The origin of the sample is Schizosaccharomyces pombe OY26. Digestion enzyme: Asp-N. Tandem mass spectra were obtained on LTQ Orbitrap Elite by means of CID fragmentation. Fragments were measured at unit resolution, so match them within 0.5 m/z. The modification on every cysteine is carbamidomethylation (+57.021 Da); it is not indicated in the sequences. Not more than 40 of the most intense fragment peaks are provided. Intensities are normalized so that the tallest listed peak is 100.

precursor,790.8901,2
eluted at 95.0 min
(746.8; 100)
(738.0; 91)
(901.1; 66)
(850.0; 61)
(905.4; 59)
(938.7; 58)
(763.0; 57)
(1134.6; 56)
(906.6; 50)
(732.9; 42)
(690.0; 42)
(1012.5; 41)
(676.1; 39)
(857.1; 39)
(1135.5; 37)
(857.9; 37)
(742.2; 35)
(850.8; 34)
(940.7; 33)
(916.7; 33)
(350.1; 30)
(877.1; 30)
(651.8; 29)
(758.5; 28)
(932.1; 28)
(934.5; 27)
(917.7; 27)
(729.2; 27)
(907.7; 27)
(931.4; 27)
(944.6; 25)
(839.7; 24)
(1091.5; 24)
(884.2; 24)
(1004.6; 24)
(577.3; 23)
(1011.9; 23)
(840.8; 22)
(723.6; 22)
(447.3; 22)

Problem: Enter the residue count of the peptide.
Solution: 14 residues.

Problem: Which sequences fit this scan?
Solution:
* DDFQAVSNRTPFIA: 99%

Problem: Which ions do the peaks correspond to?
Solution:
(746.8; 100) ?
(738.0; 91) ?
(901.1; 66) ?
(850.0; 61) ?
(905.4; 59) y8
(938.7; 58) ?
(763.0; 57) ?
(1134.6; 56) b10
(906.6; 50) ?
(732.9; 42) ?
(690.0; 42) b12(2+)
(1012.5; 41) ?
(676.1; 39) b6
(857.1; 39) ?
(1135.5; 37) b10 isotope
(857.9; 37) ?
(742.2; 35) ?
(850.8; 34) ?
(940.7; 33) ?
(916.7; 33) ?
(350.1; 30) y3
(877.1; 30) b8
(651.8; 29) ?
(758.5; 28) ?
(932.1; 28) ?
(934.5; 27) ?
(917.7; 27) ?
(729.2; 27) ?
(907.7; 27) ?
(931.4; 27) ?
(944.6; 25) ?
(839.7; 24) ?
(1091.5; 24) ?
(884.2; 24) ?
(1004.6; 24) y9
(577.3; 23) b5
(1011.9; 23) ?
(840.8; 22) ?
(723.6; 22) ?
(447.3; 22) y4

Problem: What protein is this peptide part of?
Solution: Dihydroxy-acid dehydratase, mitochondrial (SPAC17G8.06c, Q10318), residues 329 to 342.

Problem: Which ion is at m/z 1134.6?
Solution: The ion observed at m/z 1134.6 is b10. It represents the first 10 residues (DDFQAVSNRT), charge 1+.

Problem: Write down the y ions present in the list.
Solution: y3, y4, y8 and y9.

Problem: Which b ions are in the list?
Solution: b5, b6, b8, b10 and b12.